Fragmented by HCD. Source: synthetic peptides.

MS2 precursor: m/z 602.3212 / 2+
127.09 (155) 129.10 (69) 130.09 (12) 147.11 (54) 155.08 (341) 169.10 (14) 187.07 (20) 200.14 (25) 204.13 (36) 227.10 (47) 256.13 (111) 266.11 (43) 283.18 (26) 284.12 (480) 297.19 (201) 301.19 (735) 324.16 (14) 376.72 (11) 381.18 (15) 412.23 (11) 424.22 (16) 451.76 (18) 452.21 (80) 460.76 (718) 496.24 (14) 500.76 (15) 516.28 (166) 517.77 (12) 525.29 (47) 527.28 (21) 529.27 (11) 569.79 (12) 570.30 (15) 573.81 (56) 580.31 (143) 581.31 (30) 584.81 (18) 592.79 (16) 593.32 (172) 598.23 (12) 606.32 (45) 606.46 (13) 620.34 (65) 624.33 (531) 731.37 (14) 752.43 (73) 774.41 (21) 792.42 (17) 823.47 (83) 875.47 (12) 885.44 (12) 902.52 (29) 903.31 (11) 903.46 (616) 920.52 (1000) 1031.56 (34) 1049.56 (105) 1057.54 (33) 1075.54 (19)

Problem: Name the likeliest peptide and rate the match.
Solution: GPEPAKPPEPGK, 0.99

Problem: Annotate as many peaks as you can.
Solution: 127.09: a2, 129.10: y1-H2O, 130.09: y1-NH3, 147.11: y1, 155.08: b2, 169.10: PA internal, 200.14: AK internal, 204.13: y2, 227.10: PE internal, 256.13: a3, 266.11: b3-H2O, 283.18: y3-H2O, 284.12: b3, 297.19: PAK internal, 301.19: y3, 324.16: PEP internal, 376.72: y7^2, 381.18: b4, 424.22: a5, 451.76: y9-H2O^2, 452.21: b5, 460.76: y9^2, 500.76: b10^2, 516.28: y10-H2O^2, 525.29: y10^2, 527.28: y5, 529.27: b11^2, 573.81: y11^2, 580.31: b6, 593.32: precursor-H2O^2, 606.32: y6-H2O, 620.34: PEPAKP internal, 624.33: y6, 752.43: y7, 774.41: b8, 823.47: y8, 875.47: a9, 885.44: b9-H2O, 903.46: b9, 920.52: y9, 1031.56: y10-H2O, 1049.56: y10, 1057.54: b11

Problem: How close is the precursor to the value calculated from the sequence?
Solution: The m/z should be 602.3220 in theory, so the error is -1.4 ppm.

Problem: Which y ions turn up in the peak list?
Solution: y1, y2, y3, y5, y6, y7, y8, y9, y10 and y11.

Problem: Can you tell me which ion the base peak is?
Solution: The peak at m/z 920.52 belongs to y9, i.e. the last 9 residues (PAKPPEPGK), charge 1+.